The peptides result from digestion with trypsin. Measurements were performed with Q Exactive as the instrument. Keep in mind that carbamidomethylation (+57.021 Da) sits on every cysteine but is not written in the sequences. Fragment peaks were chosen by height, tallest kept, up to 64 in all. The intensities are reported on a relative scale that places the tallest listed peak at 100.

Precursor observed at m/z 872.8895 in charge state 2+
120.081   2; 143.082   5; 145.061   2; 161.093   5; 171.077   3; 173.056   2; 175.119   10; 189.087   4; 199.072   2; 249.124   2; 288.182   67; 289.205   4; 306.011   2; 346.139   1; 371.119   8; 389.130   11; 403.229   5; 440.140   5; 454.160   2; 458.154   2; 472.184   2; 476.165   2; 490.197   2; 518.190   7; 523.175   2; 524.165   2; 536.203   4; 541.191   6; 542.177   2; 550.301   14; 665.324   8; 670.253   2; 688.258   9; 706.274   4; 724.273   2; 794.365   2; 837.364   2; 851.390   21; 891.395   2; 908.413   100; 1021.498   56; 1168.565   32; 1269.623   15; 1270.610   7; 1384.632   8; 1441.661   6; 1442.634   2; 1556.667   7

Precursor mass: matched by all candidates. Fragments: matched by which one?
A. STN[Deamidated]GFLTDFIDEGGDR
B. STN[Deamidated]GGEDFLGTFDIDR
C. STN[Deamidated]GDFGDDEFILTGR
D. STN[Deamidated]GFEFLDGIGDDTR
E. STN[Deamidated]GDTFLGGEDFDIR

The answer is STN[Deamidated]GDTFLGGEDFDIR, option E. Matched b and y ion counts: 7 for A, 7 for B, 7 for C, 5 for D and 17 for E.

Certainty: high
Assignments: 175.119 y1, 403.229 y3, 550.301 y4, 665.324 y5, 794.365 y6, 851.390 y7, 908.413 y8, 1021.498 y9, 1168.565 y10, 1269.623 y11, 1384.632 y12, 1441.661 y13, 1556.667 y14, 189.087 b2, 476.165 b5, 724.273 b7, 837.364 b8, 891.395 y8-NH3, 171.077 b2-H2O, 458.154 b5-H2O, 706.274 b7-H2O, 161.093 a2, 145.061 internal N[Deamidated]G-CO, 173.056 internal N[Deamidated]G, 249.124 internal TF, 389.130 internal TN[Deamidated]GD, 120.081 imm. F